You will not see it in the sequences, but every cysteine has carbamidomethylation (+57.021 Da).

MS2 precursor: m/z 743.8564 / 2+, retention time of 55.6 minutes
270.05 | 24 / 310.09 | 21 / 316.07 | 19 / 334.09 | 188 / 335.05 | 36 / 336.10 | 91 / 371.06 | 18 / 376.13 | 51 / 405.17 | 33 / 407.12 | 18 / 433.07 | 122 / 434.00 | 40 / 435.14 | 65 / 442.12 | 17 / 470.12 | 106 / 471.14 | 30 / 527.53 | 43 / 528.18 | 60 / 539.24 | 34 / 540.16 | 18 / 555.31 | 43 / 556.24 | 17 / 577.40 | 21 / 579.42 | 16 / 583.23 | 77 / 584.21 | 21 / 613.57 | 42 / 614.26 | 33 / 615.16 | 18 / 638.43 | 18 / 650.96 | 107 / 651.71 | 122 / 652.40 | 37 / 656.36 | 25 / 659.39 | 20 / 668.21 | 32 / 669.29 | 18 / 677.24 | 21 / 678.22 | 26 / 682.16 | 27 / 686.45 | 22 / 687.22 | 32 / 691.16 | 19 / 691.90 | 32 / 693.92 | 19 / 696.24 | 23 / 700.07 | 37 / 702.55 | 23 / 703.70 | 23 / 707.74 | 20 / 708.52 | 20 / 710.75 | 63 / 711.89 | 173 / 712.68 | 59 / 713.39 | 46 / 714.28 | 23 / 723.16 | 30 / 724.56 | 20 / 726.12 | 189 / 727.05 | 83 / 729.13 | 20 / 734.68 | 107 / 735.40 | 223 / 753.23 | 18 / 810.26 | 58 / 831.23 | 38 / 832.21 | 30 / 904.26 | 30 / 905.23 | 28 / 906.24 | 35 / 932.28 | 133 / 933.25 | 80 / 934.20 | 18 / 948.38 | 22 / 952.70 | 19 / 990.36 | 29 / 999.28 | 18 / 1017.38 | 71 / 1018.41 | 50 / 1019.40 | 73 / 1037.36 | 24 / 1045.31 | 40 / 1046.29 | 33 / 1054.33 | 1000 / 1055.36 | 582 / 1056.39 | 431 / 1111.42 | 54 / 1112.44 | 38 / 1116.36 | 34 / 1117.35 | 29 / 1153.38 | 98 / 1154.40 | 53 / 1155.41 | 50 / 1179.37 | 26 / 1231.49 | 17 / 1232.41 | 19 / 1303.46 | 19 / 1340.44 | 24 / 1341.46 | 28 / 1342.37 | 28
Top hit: LAADALTM[+31.9898]EYTQK
Certainty: weak
Precursor neutral mass: 1485.698 Da
Fragment annotation: y3 (376.13) | y4 (539.24) | b6 (555.31) | b6+i (556.24) | y11^2 (651.71) | b7 (656.36) | y5 (668.21) | y5+i (669.29) | precursor-18^2 (734.68) | y6 (831.23) | y7 (932.28) | y7+i (933.25) | b9 (948.38) | b10 (1111.42) | b10+i (1112.44)

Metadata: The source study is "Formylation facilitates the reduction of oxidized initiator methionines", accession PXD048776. The sample material stems from Escherichia coli. Proteolysis: trypsin. Fragment ions were generated by CID. Low-resolution MS/MS; allow 0.5 m/z on fragment masses.